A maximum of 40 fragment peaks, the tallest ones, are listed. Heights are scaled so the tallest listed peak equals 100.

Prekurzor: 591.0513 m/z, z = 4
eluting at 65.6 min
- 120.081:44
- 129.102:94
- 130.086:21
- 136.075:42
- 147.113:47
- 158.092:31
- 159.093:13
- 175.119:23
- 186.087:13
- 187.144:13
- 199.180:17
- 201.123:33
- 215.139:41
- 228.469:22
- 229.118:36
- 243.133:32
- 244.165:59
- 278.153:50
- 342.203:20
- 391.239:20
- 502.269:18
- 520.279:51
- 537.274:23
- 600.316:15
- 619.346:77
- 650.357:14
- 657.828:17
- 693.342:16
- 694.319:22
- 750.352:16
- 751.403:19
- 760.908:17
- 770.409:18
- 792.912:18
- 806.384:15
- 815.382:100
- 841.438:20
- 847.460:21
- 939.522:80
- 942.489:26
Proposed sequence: LELREEATKEDAEDIVEIMK (99%)
Backbone bonds with an ion: 14 of 19; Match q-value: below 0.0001; Order not fixed by the main ion series: L1-E2, L3-E6, K9-E10
Marked peaks: [(129.102, "y1-H2O"), (130.086, "y1-NH3"), (147.113, "y1"), (201.123, "internal-DI-CO"), (215.139, "a2"), (229.118, "internal-DI"), (243.133, "b2"), (278.153, "y2"), (342.203, "internal-IVE"), (391.239, "y3"), (502.269, "y4-H2O"), (520.279, "y4"), (600.316, "b10++"), (619.346, "y5"), (657.828, "b11++"), (693.342, "b12++"), (770.409, "b6"), (806.384, "b14-H2O++"), (815.382, "b14++"), (841.438, "b7"), (847.460, "y7"), (942.489, "b8")]

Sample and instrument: The sample originates from Homo sapiens. Experimental condition: strain: HEK-293T; material: nuclear extract; extract: mNeonGreen-Trap immunoprecipitation. Enzymatic digestion was performed using trypsin. The instrument was Orbitrap Exploris 480, and the fragmentation method was HCD.